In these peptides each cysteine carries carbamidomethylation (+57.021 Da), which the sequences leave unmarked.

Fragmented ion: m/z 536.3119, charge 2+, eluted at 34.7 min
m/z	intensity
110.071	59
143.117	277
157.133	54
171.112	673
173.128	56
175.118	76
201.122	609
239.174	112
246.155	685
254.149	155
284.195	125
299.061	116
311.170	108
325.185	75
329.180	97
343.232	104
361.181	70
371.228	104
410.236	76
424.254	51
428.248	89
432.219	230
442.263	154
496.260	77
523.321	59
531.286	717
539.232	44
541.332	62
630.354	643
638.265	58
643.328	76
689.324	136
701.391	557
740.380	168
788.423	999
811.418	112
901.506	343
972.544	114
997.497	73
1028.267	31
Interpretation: VALSAVVADAR
Confidence: very strong, 99%
Mods: none | Chemical formula: C46H82N14O15 | Precursor error: +0.8 ppm | Backbone bonds with an ion: 10 of 10 | Stretches of unproven order: none
Ion assignments: 788.423 -> y8+, 531.286 -> y5+, 246.155 -> y2+, 171.112 -> b2+, 630.354 -> y6+, 201.122 -> int(LS), 701.391 -> y7+, 901.506 -> y9+, 143.117 -> a2+, 432.219 -> y4+, 442.263 -> b5+, 284.195 -> b3+, 972.544 -> y10+, 343.232 -> a4+, 371.228 -> b4+, 175.118 -> y1+, 361.181 -> y3+, 541.332 -> b6+, 523.321 -> b6-H2O+, 173.128 -> int(LS-CO), 424.254 -> b5-H2O+

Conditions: For digestion, trypsin was used. The measurements used Orbitrap Fusion Lumos as the mass spectrometer and HCD for fragmentation.